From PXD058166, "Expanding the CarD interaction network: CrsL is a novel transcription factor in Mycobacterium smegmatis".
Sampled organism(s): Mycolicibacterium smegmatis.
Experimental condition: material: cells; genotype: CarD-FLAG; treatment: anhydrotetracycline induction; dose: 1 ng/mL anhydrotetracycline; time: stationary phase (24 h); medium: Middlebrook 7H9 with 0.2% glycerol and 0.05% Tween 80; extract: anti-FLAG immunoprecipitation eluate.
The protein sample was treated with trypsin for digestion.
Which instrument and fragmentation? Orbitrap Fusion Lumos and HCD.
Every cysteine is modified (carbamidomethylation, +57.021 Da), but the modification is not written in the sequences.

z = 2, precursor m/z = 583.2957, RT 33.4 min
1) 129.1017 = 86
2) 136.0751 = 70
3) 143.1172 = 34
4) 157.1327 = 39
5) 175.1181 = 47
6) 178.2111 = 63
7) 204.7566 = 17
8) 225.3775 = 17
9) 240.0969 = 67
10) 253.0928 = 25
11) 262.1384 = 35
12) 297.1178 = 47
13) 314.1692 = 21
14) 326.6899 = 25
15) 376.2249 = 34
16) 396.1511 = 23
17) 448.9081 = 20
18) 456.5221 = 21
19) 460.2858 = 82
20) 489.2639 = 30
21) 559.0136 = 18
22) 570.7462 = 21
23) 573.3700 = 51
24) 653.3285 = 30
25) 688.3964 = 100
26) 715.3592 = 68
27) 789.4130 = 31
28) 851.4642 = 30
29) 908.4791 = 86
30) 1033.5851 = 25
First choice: EQGYDITAIR
Confidence in the match: 99%
Other contenders: n/a
PTMs: none; Precursor error: -0.6 ppm; Explained intensity: 46%; Bond coverage: 6 of 9; Precursor neutral mass: 1164.577 Da
Assignments:
y1: 175.12
y4: 460.29
y5: 573.37
y6: 688.40
y7: 851.46
y8: 908.48
b2-H2O: 240.10
b3-H2O: 297.12
immonium Y: 136.08